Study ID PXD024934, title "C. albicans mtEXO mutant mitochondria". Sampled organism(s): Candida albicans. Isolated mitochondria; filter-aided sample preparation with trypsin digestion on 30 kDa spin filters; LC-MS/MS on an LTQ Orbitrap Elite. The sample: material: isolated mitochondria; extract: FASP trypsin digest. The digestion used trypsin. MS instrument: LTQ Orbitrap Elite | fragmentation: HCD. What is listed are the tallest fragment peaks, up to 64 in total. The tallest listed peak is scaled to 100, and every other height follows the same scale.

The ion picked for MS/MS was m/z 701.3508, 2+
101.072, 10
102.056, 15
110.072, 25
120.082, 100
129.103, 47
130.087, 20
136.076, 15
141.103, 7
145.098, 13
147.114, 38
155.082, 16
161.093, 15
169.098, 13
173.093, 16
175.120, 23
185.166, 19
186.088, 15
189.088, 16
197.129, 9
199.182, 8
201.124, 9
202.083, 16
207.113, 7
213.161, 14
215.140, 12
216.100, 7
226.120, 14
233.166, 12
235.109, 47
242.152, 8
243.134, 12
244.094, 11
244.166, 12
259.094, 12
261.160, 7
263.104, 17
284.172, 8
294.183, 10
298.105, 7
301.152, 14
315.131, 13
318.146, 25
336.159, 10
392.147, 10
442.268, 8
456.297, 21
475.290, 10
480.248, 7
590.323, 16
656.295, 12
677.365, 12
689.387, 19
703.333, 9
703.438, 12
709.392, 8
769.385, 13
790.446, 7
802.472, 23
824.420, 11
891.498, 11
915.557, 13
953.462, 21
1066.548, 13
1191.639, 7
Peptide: TSFLEDTKDAFK, 0.99
Modifications: none | Theoretical neutral mass: 1400.6824 Da | Matched intensity: 35% | Bond coverage: 8 of 11 | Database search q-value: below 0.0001 | Protein match: Coatomer subunit beta (SEC26, Q5A6M6) | Position in protein: 634-645 | Species: Candida albicans
What each peak is:
147.114 y1
294.183 y2
480.248 y4
709.392 y6
824.420 y7
953.462 y8
1066.548 y9
189.088 b2
336.159 b3
129.103 y1-H2O
130.087 y1-NH3
318.146 b3-H2O
161.093 a2
102.056 Imm-E
120.082 Imm-F